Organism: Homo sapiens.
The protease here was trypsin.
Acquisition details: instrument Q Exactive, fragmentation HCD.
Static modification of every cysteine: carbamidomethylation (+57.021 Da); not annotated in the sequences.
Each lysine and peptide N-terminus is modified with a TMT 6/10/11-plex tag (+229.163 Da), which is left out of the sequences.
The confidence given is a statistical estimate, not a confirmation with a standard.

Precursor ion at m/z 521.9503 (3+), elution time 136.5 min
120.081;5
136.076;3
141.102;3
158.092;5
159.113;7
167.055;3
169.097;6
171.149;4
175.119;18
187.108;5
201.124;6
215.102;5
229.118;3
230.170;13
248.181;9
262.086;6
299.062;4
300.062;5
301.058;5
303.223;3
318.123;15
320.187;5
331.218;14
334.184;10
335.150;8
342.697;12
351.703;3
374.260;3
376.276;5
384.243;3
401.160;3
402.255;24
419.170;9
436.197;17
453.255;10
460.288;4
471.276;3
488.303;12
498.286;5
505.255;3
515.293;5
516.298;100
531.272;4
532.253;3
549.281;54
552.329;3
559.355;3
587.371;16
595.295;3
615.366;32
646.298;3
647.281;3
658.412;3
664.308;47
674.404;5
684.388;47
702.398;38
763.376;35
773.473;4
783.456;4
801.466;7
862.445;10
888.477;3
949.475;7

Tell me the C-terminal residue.
Arginine [R].

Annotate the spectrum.
158.09 is y1-NH3, 159.11 is internal VS-CO, 169.10 is internal VS-H2O, 175.12 is y1, 187.11 is internal VS, 201.12 is internal DL-CO, 215.10 is internal VD, 229.12 is internal DL, 230.17 is tag ion, 262.09 is internal TC, 303.22 is a1, 318.12 is y2-NH3, 331.22 is b1, 335.15 is y2, 374.26 is a2, 384.24 is b2-H2O, 402.26 is b2, 419.17 is y3-NH3, 436.20 is y3, 488.30 is a3, 498.29 is b3-H2O, 516.30 is b3, 531.27 is y4-H2O, 532.25 is y4-NH3, 549.28 is y4, 587.37 is a4, 615.37 is b4, 646.30 is y5-H2O, 647.28 is y5-NH3, 664.31 is y5, 674.40 is a5, 684.39 is b5-H2O, 702.40 is b5, 763.38 is y6, 773.47 is a6, 783.46 is b6-H2O, 801.47 is b6, 862.45 is y7, 949.48 is y8

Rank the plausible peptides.
1) TANVSVVDLTCR | 99%

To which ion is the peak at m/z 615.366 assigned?
That's b4 at m/z 615.366, in other words the first 4 residues (TANV), charge 1+.

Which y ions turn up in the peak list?
y1, y2, y3, y4, y5, y6, y7 and y8.